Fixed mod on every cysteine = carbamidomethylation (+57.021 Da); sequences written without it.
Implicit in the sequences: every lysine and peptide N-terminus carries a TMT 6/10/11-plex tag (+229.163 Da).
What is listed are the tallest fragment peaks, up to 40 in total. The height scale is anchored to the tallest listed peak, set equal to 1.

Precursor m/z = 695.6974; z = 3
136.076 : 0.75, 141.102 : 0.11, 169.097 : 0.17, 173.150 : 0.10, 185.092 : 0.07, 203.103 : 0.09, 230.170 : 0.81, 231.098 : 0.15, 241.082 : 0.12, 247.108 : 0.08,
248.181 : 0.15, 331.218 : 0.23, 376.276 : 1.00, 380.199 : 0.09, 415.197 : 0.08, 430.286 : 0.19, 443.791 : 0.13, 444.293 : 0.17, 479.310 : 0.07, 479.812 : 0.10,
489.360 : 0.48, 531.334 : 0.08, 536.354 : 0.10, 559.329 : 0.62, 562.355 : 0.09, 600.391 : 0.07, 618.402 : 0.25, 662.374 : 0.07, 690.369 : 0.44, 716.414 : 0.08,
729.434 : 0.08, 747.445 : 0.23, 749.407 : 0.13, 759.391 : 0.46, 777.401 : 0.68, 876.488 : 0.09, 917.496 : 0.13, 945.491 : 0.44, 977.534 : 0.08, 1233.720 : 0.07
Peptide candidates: {"TVEMSPAYTEEELK": "99%"}
Chemical formula: C86[13C]8H151N17[15N]2O31S
Theoretical neutral mass: 2084.0753 Da
Error: -2.4 ppm
Backbone bonds with an ion: 12 of 13
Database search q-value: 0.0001
Organism: Mus musculus
Fragment ions:
- y_1, 376.28
- y_2, 489.36
- y_3, 618.40
- y_4, 747.45
- y_5, 876.49
- y_6, 977.53
- b_1, 331.22
- b_2, 430.29
- b_3, 559.33
- b_4, 690.37
- b_5, 777.40
- b_7, 945.49
- y_3-H2O, 600.39
- y_4-H2O, 729.43
- b_5-H2O, 759.39
- a_3, 531.33
- a_4, 662.37
- a_5, 749.41
- a_7, 917.50
- int PA-CO, 141.10
- int PA, 169.10
- int SP, 185.09
- int TE-CO, 203.10
- int TE, 231.10
- imm. Y, 136.08
- cleaved tag, 230.17

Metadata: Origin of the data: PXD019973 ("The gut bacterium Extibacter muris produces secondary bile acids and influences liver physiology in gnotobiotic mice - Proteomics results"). The sample under study is from Mus musculus. Protease: trypsin. Measured on Q Exactive HF.